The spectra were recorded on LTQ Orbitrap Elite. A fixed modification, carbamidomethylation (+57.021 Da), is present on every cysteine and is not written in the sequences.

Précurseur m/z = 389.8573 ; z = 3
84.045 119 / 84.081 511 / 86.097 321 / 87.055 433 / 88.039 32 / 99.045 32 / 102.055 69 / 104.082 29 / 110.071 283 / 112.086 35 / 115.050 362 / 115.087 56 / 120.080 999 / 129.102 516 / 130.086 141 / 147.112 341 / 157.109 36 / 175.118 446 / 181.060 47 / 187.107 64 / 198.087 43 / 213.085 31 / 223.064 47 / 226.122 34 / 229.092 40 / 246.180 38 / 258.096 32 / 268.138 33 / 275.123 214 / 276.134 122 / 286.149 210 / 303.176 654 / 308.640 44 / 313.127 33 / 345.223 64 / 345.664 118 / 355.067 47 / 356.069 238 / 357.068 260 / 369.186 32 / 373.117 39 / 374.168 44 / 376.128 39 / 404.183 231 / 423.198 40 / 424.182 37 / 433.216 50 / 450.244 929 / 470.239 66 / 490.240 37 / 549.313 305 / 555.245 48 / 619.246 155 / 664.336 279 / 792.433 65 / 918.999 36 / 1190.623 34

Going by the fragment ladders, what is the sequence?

Precursor at m/z 389.8573 and 3+, hence neutral mass 1166.550 Da.

With water plus a proton (19.018) as the starting point, the y ladder from the C-terminus reads:
y1 175.118: +156.100 = R
y2 303.176: +128.058 = Q
y3 450.244: +147.068 = F
y4 549.313: +99.069 = V
y5 664.336: +115.023 = D
y6 792.433: +128.097 = K
What remains between the final y ion and the whole peptide (MH+)? 375.12 = a stretch of undetermined residues

b ladder as read from the N-terminus, with a proton (1.007) as the base:
b ion 115.050: +114.043 = possibly N, or G + G
b ion 229.092: +114.042 = N
b ion 376.128: +147.036 = M(+15.99)
b ion 619.246: +243.118 = possibly D + K, or G + W, or R + S

The steps fix {114.043}NM[Oxidation]KDVFQR, where a mass stands for residues that they leave open.

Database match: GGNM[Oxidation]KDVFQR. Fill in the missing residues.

GG weighs 114.043, for the gap of 114.043.
Total: 1166.550 Da calculated, 1166.550 Da from the precursor.

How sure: 0.99
Marked peaks:
84.045 immonium Q-NH3
84.081 immonium K-NH3
87.055 a2
88.039 immonium D
112.086 immonium R-NH3
115.050 b2
120.080 immonium F
157.109 y1-H2O
175.118 y1
229.092 b3
276.134 int(M[Oxidation]K)
286.149 y2-NH3
303.176 y2
376.128 b4
433.216 y3-NH3
450.244 y3
470.239 y7(2+)
549.313 y4
555.245 b6-CH4SO
619.246 b6
664.336 y5
792.433 y6